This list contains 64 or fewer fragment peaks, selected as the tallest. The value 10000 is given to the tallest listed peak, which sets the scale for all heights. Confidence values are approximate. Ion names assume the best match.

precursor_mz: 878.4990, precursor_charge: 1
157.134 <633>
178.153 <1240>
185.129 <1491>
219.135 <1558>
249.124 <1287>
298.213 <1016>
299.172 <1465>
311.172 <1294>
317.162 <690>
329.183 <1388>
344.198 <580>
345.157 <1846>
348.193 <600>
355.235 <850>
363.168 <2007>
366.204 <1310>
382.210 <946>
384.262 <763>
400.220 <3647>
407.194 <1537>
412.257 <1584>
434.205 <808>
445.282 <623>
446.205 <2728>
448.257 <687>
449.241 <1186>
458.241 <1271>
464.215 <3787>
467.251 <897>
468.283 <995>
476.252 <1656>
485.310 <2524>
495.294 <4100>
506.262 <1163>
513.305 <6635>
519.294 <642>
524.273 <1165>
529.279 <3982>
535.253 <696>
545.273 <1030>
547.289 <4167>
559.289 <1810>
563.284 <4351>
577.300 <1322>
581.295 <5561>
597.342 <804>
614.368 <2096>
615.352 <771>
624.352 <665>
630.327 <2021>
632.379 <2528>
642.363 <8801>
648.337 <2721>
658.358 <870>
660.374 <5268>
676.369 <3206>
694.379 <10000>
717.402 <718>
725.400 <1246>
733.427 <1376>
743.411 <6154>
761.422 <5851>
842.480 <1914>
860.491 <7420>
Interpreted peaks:
mz,ion
219.135,y2 +TV
366.204,y3 +F
467.251,y4 +T
524.273,y5 +G
581.295,y6 +G
694.379,y7 +I
185.129,b2 +AI
298.213,b3 +I
355.235,b4 +G
412.257,b5 +G
513.305,b6 +T
660.374,b7 +F
761.422,b8 +T
348.193,y3-18
449.241,y4-18
506.262,y5-18
563.284,y6-18
676.369,y7-18
495.294,b6-18
642.363,b7-18
743.411,b8-18
157.134,a2
384.262,a5
485.310,a6
632.379,a7
733.427,a8
860.491,parent-18
249.124,int(TF)
329.183,int(IGGT)
363.168,int(GGTF)
407.194,int(GTFT)
Matches:
1. AIIGGTFTV [0.99]
Elemental formula: C41H67N9O12
Mass error: +0.9 ppm
Bonds covered: 7 of 8
From protein: Endoplasmic reticulum-Golgi intermediate compartment protein 1 (ERGIC1, Q969X5)
Species: Homo sapiens
Measured neutral mass: 877.492 Da
Order taken from the database: A1-I2

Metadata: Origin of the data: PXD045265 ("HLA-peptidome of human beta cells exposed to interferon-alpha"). organism=Homo sapiens. Conditions of this sample: strain: ECN90 beta-cell line; material: pancreatic beta cells; treatment: interferon-alpha; fraction: odd HPLC fractions pool. Protease digestion: not performed. These spectra were measured on Q Exactive HF.